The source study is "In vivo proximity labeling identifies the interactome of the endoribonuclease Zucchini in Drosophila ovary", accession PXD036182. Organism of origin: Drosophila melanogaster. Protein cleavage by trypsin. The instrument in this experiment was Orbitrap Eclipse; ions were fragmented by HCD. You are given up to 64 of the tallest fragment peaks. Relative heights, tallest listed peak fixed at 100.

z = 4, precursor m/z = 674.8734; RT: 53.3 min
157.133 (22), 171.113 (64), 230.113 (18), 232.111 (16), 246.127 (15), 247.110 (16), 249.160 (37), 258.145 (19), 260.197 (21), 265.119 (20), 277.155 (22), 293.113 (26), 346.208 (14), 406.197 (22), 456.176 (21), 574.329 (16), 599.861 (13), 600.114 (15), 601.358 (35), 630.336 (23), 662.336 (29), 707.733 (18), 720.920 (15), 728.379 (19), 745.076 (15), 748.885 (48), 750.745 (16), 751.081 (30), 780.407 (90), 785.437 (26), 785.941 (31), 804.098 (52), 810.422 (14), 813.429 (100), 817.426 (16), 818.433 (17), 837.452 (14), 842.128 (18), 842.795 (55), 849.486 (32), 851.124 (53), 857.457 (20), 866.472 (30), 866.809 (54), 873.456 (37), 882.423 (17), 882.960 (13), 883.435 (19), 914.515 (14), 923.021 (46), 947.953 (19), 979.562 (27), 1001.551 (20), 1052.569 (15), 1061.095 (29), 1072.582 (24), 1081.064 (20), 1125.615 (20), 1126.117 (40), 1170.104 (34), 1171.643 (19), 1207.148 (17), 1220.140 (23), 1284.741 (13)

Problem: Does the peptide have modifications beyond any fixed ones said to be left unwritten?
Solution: No, nothing to report.

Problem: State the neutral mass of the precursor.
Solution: 2695.464 Da [(m/z − 1.00728) × 4].

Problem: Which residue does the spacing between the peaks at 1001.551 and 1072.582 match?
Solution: They sit 71.031 apart, and that matches alanine (A) (residue mass 71.037).

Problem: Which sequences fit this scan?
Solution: VAIYEYLFKEGVIVAKKDFHAQK
Reliability: near certain

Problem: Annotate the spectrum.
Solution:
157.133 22 ?
171.113 64 b2+
230.113 18 ?
232.111 16 ?
246.127 15 ?
247.110 16 ?
249.160 37 ?
258.145 19 y2-NH3+
260.197 21 ?
265.119 20 ?
277.155 22 ?
293.113 26 ?
346.208 14 y3+
406.197 22 internal-IYE
456.176 21 internal-YEY
574.329 16 ?
599.861 13 ?
600.114 15 ?
601.358 35 ?
630.336 23 y5+
662.336 29 ?
707.733 18 y18+++
720.920 15 y13++
728.379 19 ?
745.076 15 ?
748.885 48 ?
750.745 16 y19+++
751.081 30 y19+++ isotope
780.407 90 ?
785.437 26 y14++
785.941 31 y14++ isotope
804.098 52 ?
810.422 14 ?
813.429 100 ?
817.426 16 ?
818.433 17 ?
837.452 14 ?
842.128 18 ?
842.795 55 y21+++
849.486 32 y15++
851.124 53 ?
857.457 20 ?
866.472 30 y22+++
866.809 54 y22+++ isotope
873.456 37 y7+
882.423 17 ?
882.960 13 ?
883.435 19 ?
914.515 14 y16-NH3++
923.021 46 y16++
947.953 19 ?
979.562 27 y17++
1001.551 20 y8+
1052.569 15 ?
1061.095 29 y18++
1072.582 24 y9+
1081.064 20 ?
1125.615 20 y19++
1126.117 40 y19++ isotope
1170.104 34 ?
1171.643 19 ?
1207.148 17 y20++
1220.140 23 ?
1284.741 13 y11+

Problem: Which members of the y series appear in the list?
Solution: y3, y5, y7, y8, y9, y11, y13, y14, y15, y16, y17, y18, y19, y20, y21 and y22.